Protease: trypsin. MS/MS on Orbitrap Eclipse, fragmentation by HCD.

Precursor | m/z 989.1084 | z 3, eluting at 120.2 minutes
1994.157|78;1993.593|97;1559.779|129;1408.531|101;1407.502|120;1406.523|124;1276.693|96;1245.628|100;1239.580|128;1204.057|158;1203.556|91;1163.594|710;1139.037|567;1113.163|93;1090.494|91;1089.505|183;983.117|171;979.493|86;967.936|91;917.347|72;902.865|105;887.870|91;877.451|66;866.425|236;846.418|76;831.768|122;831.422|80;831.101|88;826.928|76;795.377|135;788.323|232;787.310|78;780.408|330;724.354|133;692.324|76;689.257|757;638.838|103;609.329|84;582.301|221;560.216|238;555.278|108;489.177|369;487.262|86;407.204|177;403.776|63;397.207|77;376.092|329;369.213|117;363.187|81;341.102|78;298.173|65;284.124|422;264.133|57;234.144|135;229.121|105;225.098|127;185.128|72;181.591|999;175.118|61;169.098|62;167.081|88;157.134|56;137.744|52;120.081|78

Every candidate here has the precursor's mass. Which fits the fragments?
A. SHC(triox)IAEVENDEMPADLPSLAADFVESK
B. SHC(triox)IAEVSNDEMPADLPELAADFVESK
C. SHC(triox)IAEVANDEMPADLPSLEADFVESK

Candidate A. b and y ions with a match: 23 for A, 16 for B and 14 for C.

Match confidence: fairly high
Assigned peaks:
ion	m/z
immonium F	120.08
int. IA-CO	157.13
int. PA	169.10
int. IA	185.13
b2	225.10
y2	234.14
int. PAD	284.12
y3	363.19
int. PSLA	369.21
b3	376.09
int. PADL	397.21
b4	489.18
int. PSLAAD	555.28
b5	560.22
y11++	582.30
y5	609.33
y12++	638.84
b6	689.26
y6	724.35
y15++	780.41
b7	788.32
y7	795.38
y8	866.43
y9	979.49
precursor-H2O+++	983.12
y20++	1089.51
y21++	1139.04
y11	1163.59
y22++	1203.56
y22++ iso1	1204.06
y12	1276.69
b12	1406.52
y15	1559.78